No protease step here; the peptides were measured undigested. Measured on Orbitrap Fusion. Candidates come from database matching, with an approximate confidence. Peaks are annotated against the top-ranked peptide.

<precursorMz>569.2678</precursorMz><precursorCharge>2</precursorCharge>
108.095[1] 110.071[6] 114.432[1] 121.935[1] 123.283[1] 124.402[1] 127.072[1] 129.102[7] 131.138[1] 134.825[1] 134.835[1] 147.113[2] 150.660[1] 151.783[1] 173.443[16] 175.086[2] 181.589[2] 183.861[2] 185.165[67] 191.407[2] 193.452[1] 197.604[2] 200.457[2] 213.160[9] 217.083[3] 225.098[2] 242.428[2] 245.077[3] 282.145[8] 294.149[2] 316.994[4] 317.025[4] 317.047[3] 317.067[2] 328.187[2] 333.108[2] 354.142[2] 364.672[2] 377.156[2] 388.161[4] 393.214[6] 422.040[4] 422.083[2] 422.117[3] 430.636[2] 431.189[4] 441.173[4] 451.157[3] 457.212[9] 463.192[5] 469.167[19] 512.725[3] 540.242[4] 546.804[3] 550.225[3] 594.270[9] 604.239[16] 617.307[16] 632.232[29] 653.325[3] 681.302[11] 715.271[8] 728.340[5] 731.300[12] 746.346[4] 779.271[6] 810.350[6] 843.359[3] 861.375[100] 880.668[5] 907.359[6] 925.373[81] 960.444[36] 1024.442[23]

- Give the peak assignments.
  * 147.113 = y1 +K
* 294.149 = y2 +M(ox)
* 457.212 = y3 +Y
* 594.270 = y4 +H
* 681.302 = y5 +S
* 810.350 = y6 +E
* 925.373 = y7 +D
* 463.192 = y7 2+
* 1024.442 = y8 +V
* 512.725 = y8 2+
* 213.160 = b2 +IV
* 328.187 = b3 +D
* 129.102 = y1-H2O
* 393.214 = y3-CH4SO
* 617.307 = y5-CH4SO
* 746.346 = y6-CH4SO
* 861.375 = y7-CH4SO
* 907.359 = y7-H2O
* 431.189 = y7-CH4SO 2+
* 960.444 = y8-CH4SO
* 185.165 = a2
* 354.142 = internal ESH
* 388.161 = internal SHY
* 469.167 = internal DESH
* 110.071 = imm(H)

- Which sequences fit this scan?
  IVDESHYM(ox)K, probability 0.99

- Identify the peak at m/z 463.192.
  m/z 463.192 is due to y7 2+, that is, the last 7 residues (DESHYMK), charge 2+.

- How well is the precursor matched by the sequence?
  The expected m/z is 569.2659, making the error +3.4 ppm.